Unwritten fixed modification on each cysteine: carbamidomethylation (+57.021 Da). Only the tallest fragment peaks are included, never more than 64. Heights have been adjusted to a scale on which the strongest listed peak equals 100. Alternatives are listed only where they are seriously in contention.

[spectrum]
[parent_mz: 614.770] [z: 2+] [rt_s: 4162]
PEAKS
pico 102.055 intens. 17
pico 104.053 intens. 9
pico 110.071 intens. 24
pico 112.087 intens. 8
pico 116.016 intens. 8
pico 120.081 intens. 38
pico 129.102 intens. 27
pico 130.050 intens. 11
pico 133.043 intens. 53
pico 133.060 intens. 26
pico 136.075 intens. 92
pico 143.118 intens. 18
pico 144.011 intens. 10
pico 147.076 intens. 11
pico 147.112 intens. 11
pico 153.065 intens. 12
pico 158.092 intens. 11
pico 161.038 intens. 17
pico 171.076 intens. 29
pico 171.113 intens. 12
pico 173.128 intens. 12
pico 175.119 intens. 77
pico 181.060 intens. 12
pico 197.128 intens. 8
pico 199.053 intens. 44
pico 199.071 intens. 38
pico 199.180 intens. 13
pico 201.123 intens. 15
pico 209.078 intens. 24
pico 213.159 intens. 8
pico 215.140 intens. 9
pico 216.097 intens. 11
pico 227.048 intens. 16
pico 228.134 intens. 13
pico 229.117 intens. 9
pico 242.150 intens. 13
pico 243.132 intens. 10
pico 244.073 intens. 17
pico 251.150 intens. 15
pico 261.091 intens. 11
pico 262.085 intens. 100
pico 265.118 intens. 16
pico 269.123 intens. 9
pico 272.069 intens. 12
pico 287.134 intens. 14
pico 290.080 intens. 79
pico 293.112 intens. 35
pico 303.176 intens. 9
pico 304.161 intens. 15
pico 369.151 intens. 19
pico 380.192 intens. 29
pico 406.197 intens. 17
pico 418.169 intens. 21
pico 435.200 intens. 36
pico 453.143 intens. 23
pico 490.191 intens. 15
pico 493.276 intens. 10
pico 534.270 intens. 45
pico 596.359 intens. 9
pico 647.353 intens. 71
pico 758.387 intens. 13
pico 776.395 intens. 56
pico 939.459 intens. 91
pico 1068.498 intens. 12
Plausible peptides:
1. CEYELVMER: confident, 99%
Mods: only the fixed ones
Formula: C51H81N13O18S2
Calculated monoisotopic mass: 1227.5264 Da
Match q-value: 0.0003
Source protein: NADH dehydrogenase [ubiquinone] 1 beta subcomplex subunit 7 (At2g02050, Q9SKC9)
Residues the ladder does not order: none
Peak assignments:
y1: 175.119
y2: 304.161
y3: 435.200
y4: 534.270
y5: 647.353
y6: 776.395
y7: 939.459
y8: 1068.498
b2: 290.080
b3: 453.143
y1-NH3: 158.092
y2-NH3: 287.134
y6-H2O: 758.387
y6-NH3²⁺: 380.192
b2-H2O: 272.069
a1: 133.043
a2: 262.085
internal LV: 213.159
internal EL-CO: 215.140
internal EL: 243.132
internal ME: 261.091
internal EY-CO: 265.118
internal EY: 293.112
internal YEL: 406.197
Imm-E: 102.055
Imm-M: 104.053
Imm-R-NH3: 112.087
Imm-Y: 136.075

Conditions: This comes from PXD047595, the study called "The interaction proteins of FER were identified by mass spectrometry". The sample originates from Arabidopsis thaliana. Sample conditions: genotype: FER-GFP transgenic; treatment: FER-GFP pull-down. The peptides result from digestion with trypsin. For these measurements the instrument was Q Exactive Plus and fragmentation was done by HCD.